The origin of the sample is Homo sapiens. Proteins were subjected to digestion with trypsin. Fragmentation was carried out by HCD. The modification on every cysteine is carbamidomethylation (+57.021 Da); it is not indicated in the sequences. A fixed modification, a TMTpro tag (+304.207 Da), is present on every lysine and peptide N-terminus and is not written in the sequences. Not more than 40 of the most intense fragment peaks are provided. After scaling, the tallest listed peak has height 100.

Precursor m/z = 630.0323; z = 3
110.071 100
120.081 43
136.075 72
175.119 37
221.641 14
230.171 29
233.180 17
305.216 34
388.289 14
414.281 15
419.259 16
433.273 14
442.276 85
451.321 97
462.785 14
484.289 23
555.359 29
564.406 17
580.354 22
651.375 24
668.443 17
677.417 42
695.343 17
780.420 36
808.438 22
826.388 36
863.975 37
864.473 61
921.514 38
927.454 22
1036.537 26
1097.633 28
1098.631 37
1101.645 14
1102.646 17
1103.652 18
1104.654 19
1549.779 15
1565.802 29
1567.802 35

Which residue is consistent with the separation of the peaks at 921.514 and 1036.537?
The spacing of 115.023 matches aspartate (D), whose residue mass is 115.027.

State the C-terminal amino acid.
R = arginine.

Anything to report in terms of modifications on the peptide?
No.

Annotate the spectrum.
175.119 (y1), 695.343 (y6), 808.438 (y7), 921.514 (y8), 1036.537 (y9), 484.289 (b3^2), 136.075 (Y immonium), 305.216 (intact tag)

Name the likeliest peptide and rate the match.
KDDILGVSYNR
Assignment confidence: 99%
Alternatives: -

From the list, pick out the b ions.
b3.

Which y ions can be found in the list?
y1, y6, y7, y8 and y9.

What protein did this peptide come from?
Fermitin family homolog 1 (FERMT1, Q9BQL6), residues 579 to 589.

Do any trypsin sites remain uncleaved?
The sequence shows 1: after K1.